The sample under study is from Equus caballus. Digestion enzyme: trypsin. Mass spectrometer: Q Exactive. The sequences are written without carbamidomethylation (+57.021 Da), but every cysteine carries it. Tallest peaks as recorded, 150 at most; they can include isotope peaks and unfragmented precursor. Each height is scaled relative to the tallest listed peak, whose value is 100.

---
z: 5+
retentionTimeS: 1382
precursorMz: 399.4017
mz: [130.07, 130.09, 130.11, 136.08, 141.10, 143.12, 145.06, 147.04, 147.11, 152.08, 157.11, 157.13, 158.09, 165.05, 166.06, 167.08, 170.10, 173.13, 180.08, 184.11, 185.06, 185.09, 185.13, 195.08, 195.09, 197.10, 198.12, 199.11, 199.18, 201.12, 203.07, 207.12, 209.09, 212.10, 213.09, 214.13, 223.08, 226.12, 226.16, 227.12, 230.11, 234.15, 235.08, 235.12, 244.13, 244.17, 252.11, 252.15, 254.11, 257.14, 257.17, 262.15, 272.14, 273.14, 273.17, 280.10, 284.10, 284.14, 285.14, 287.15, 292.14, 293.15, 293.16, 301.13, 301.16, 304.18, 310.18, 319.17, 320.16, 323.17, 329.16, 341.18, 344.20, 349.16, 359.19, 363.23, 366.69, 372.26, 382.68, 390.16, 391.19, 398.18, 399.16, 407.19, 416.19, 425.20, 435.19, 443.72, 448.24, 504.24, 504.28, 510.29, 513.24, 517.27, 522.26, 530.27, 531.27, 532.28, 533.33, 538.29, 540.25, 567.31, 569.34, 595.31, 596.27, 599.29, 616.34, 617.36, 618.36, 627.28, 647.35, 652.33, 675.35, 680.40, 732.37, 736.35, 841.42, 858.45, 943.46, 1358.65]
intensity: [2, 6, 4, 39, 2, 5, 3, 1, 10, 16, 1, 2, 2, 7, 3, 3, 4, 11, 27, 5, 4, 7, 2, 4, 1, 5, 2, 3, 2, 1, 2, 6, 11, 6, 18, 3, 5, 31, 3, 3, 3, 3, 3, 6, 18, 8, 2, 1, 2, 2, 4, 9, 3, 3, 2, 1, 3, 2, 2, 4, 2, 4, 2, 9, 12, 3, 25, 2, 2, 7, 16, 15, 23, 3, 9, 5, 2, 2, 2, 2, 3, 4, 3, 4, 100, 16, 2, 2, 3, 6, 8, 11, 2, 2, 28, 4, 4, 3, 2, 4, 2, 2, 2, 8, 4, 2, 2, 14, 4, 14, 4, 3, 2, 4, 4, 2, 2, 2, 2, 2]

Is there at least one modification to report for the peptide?
No reportable modification.

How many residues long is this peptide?
Number of residues: 17.

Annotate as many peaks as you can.
* 416.19 = b4
* 136.08 = imm Y
* 522.26 = y4
* 310.18 = y2
* 425.20 = y3
* 329.16 = internal-GRD
* 341.18 = internal-PDK
* 627.28 = b6
* 301.16 = b3
* 504.24 = y4-H2O
* 407.19 = y3-H2O
* 293.15 = y2-NH3
* 538.29 = internal-HFRP
* 448.24 = internal-RPHG
* 652.33 = internal-PNHFR
* 145.06 = b2
* 349.16 = internal-PNH
* 599.29 = a6
* 1358.65 = b12
* 284.14 = b3-NH3
* 292.14 = internal-PHG
* 513.24 = b5
* 382.68 = b7²⁺
* 273.17 = a3

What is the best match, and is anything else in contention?
SGRDPNHFRPHGLPDKY
Probability: 99%
Other candidates: n/a

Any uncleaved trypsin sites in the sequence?
Uncut after R3 and K16; total 2.

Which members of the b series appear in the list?
b2, b3, b4, b5, b6, b7 and b12.

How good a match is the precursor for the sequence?
Calculated m/z: 399.4016; error: +0.3 ppm.

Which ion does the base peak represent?
m/z 416.19 is assigned as b4, that is, the first 4 residues (SGRD), charge 1+.